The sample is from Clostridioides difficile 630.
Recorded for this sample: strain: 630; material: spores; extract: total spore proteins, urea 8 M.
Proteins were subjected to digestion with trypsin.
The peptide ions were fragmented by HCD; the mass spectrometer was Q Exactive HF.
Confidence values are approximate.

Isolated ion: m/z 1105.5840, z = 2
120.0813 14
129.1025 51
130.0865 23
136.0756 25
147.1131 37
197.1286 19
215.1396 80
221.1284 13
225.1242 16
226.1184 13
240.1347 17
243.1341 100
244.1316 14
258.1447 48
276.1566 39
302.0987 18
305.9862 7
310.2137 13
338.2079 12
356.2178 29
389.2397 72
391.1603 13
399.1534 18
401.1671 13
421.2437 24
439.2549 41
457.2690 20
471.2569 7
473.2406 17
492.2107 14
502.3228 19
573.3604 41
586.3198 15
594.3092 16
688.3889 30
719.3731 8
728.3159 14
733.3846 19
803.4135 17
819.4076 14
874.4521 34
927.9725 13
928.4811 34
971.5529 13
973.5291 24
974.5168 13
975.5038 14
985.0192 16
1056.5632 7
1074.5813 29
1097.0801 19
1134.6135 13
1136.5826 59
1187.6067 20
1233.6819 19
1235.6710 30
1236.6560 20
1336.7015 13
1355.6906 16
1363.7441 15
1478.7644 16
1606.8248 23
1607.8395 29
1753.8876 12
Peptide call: ELITFGADKVYVADDALLEK
Assignment confidence: confident
Modifications: none
Calculated mass: 2209.1518 Da
Error: +0.7 ppm
Bonds covered: 17 of 19
Protein match: Alpha-subunit of electron transfer flavoprotein (etfA1, Q188I8)
Neutral mass: 2209.153 Da
Order not fixed by the main ion series: E1-L2, G6-A7
Assignments:
120.0813 14 F immonium
129.1025 51 y1-H2O
130.0865 23 y1-NH3
136.0756 25 Y immonium
147.1131 37 y1
197.1286 19 unassigned
215.1396 80 a2
221.1284 13 unassigned
225.1242 16 b2-H2O
226.1184 13 unassigned
240.1347 17 unassigned
243.1341 100 b2
244.1316 14 unassigned
258.1447 48 y2-H2O
276.1566 39 y2
302.0987 18 internal ADD
305.9862 7 unassigned
310.2137 13 unassigned
338.2079 12 b3-H2O
356.2178 29 b3
389.2397 72 y3
391.1603 13 internal FGAD
399.1534 18 unassigned
401.1671 13 internal VADD
421.2437 24 unassigned
439.2549 41 b4-H2O
457.2690 20 b4
471.2569 7 unassigned
473.2406 17 unassigned
492.2107 14 unassigned
502.3228 19 y4
573.3604 41 y5
586.3198 15 b5-H2O
594.3092 16 unassigned
688.3889 30 y6
719.3731 8 unassigned
728.3159 14 unassigned
733.3846 19 unassigned
803.4135 17 y7
819.4076 14 b15++
874.4521 34 y8
927.9725 13 y17++
928.4811 34 unassigned
971.5529 13 unassigned
973.5291 24 y9
974.5168 13 unassigned
975.5038 14 b9
985.0192 16 unassigned
1056.5632 7 b10-H2O
1074.5813 29 b10
1097.0801 19 parent-NH3++
1134.6135 13 unassigned
1136.5826 59 y10
1187.6067 20 unassigned
1233.6819 19 unassigned
1235.6710 30 unassigned
1236.6560 20 unassigned
1336.7015 13 b12
1355.6906 16 unassigned
1363.7441 15 y12
1478.7644 16 y13
1606.8248 23 y15
1607.8395 29 y15 iso1
1753.8876 12 y16